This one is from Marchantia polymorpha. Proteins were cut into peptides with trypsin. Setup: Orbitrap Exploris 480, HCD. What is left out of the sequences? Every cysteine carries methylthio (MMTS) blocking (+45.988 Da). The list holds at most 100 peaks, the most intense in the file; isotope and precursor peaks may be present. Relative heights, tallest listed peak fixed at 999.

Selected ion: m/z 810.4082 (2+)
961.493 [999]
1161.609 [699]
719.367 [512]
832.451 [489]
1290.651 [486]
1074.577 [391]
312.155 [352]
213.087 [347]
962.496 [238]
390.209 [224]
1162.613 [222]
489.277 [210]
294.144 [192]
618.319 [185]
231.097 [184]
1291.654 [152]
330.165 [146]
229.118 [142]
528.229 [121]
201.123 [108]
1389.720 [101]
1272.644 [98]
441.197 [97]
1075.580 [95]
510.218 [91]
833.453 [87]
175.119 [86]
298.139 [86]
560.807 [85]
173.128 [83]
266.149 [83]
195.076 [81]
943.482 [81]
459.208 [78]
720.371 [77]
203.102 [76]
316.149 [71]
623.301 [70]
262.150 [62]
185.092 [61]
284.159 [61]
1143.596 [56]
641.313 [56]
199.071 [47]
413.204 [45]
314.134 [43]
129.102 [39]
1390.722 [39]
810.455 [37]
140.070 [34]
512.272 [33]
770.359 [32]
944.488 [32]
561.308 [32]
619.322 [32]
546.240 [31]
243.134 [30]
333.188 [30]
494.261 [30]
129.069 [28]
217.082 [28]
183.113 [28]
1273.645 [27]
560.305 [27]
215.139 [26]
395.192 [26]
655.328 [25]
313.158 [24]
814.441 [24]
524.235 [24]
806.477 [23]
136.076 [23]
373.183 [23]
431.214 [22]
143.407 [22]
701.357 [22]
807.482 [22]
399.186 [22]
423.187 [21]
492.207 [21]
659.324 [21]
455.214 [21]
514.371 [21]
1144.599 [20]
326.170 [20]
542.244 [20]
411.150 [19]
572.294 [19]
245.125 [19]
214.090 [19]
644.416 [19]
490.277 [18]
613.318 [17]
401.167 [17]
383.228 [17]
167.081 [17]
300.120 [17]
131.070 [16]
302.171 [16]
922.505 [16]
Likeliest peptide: ETVESIELTEVGASR (confidence 0.99)
Molecular formula: C67H114N18O28 | Monoisotopic mass: 1618.8050 Da | Matched intensity: 84% | Protein match: Uncharacterized protein (AXG93_2752s1650, A0A176VTM5) | Location: 595-609 | Observed mass: 1618.802 Da | Order taken from the database: E1-T2
What each peak is: 175.119 (y1), 262.150 (y2), 333.188 (y3), 390.209 (y4), 489.277 (y5), 618.319 (y6), 719.367 (y7), 832.451 (y8), 961.493 (y9), 1074.577 (y10), 1161.609 (y11), 1290.651 (y12), 1389.720 (y13), 231.097 (b2), 330.165 (b3), 459.208 (b4), 546.240 (b5), 659.324 (b6), 245.125 (y2-NH3), 373.183 (y4-NH3), 701.357 (y7-H2O), 814.441 (y8-H2O), 943.482 (y9-H2O), 1143.596 (y11-H2O), 1272.644 (y12-H2O), 213.087 (b2-H2O), 312.155 (b3-H2O), 441.197 (b4-H2O), 528.229 (b5-H2O), 641.313 (b6-H2O), 770.359 (b7-H2O), 203.102 (a2), 302.171 (a3), 431.214 (a4), 173.128 (TV-CO internal), 183.113 (TV-H2O internal), 199.071 (ES-H2O internal), 201.123 (TV internal), 215.139 (LT internal), 217.082 (ES internal), 229.118 (VE internal), 243.134 (IE internal), 298.139 (VES-H2O internal), 316.149 (VES internal), 214.090 (b2-H2O isotope), 313.158 (b3-H2O isotope), 490.277 (y5 isotope), 619.322 (y6 isotope), 720.371 (y7 isotope), 833.453 (y8 isotope), 944.488 (y9-H2O isotope), 962.496 (y9 isotope), 1075.580 (y10 isotope), 1144.599 (y11-H2O isotope), 1162.613 (y11 isotope), 1273.645 (y12-H2O isotope), 1291.654 (y12 isotope), 1390.722 (y13 isotope)